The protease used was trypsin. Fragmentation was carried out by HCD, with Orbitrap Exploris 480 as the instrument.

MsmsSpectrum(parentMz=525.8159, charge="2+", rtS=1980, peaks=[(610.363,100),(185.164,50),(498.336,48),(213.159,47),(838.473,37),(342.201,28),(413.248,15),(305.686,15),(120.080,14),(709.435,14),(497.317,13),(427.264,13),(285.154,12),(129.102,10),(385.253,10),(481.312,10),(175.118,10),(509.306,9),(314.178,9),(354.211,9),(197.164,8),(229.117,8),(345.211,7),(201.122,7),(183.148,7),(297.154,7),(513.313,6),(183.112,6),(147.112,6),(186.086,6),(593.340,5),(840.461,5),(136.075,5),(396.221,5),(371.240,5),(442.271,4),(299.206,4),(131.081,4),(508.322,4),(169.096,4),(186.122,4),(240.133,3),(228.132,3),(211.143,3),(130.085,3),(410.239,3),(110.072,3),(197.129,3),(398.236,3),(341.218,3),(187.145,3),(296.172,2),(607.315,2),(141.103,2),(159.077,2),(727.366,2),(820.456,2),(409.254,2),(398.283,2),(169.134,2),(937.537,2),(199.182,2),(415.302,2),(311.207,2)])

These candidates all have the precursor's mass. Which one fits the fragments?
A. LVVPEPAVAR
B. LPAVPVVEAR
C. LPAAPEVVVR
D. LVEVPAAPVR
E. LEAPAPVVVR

Answer: D
Matched b and y ions: 5 for A, 3 for B, 3 for C, 11 for D and 2 for E.

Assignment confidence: very high
Matched peaks: PA-CO internal (141.103) | PA internal (169.096) | VP-CO internal (169.134) | y1 (175.118) | a2 (185.164) | VP internal (197.129) | VE-CO internal (201.122) | b2 (213.159) | VE internal (229.117) | PAA internal (240.133) | y6++ (305.686) | b3 (342.201) | y3-NH3 (354.211) | y3 (371.240) | y4 (442.271) | y5 (513.313) | y6-NH3 (593.340) | y6 (610.363) | y7 (709.435) | y8-H2O (820.456) | y8 (838.473) | y9 (937.537)